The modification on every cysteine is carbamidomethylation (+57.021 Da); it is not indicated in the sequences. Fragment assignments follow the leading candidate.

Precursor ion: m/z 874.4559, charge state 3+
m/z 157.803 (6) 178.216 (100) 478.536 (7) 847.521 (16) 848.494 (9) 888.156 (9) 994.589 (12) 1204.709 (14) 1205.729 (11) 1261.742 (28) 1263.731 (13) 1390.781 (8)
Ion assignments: 847.52 (y6), 994.59 (y7), 1204.71 (y9), 1261.74 (y10)
Proposed peptide: GWGELEFGAGDLQGPLFGLK(+114.04)LFR (0.60); or other (0.40)

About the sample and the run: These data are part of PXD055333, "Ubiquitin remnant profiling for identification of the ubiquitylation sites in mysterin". Source species: Homo sapiens. Recorded for this sample: strain: HEK293T; material: cells; genotype: mysterin RING finger and RZ finger mutant (H4014N/H4509A) overexpression; extract: K-ε-GG ubiquitin remnant peptide enrichment. Protease: trypsin. Acquisition: HCD on Orbitrap Fusion Lumos.